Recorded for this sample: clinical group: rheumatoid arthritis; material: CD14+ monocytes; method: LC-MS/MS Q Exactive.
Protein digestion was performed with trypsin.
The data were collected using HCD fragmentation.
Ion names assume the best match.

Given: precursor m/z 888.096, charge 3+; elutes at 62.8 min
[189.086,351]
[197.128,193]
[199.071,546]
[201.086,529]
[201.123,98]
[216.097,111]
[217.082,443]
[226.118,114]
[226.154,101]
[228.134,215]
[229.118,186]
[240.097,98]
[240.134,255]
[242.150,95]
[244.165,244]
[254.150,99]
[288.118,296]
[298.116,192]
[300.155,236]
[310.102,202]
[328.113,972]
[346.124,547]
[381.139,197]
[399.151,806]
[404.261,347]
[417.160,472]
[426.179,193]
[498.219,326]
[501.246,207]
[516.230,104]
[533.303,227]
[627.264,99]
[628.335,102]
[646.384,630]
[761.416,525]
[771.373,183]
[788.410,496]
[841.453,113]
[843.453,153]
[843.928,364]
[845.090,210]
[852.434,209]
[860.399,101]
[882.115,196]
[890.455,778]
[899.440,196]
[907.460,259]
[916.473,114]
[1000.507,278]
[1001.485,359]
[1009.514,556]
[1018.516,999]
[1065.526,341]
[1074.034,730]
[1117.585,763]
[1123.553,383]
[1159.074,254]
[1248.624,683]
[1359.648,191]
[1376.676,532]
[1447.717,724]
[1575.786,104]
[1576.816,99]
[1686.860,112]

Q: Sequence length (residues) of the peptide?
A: Residue count: 22.

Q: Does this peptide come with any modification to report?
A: No modifications to list.

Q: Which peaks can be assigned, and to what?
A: [(404.261, "y3 +KTR"), (533.303, "y4 +E"), (646.384, "y5 +L"), (761.416, "y6 +D"), (890.455, "y7 +E"), (1018.516, "y8 +Q"), (1117.585, "y9 +V"), (1248.624, "y10 +M"), (1376.676, "y11 +Q"), (1447.717, "y12 +A"), (788.410, "y13^2 +K"), (852.434, "y14^2 +Q"), (916.473, "y15^2 +Q"), (1009.514, "y16^2 +W"), (1074.034, "y17^2 +E"), (1123.553, "y18^2 +V"), (1159.074, "y19^2 +A"), (217.082, "b2 +ES"), (346.124, "b3 +E"), (417.160, "b4 +A"), (516.230, "b5 +V"), (1000.507, "y8-H2O"), (1001.485, "y8-NH3"), (501.246, "y8-NH3^2"), (1359.648, "y11-NH3"), (1686.860, "y14-NH3"), (843.928, "y14-NH3^2"), (907.460, "y15-H2O^2"), (1065.526, "y17-NH3^2"), (199.071, "b2-H2O"), (328.113, "b3-H2O"), (399.151, "b4-H2O"), (498.219, "b5-H2O"), (627.264, "b6-H2O"), (189.086, "a2"), (201.086, "internal-EA"), (201.123, "internal-VE-CO"), (228.134, "internal-VQ"), (229.118, "internal-VE"), (288.118, "internal-SEA"), (300.155, "internal-EAV")]

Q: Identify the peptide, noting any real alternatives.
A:
1. ESEAVEWQQKAQMVQEDLEKTR (confidence 99%)

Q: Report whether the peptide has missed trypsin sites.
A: After K10 and K20; 2 in total.

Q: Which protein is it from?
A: Moesin (MSN, P26038), residues 439 to 460.

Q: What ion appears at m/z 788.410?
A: m/z 788.410: y13^2, the last 13 residues (KAQMVQEDLEKTR), charge 2+.

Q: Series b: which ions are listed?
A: b2, b3, b4 and b5.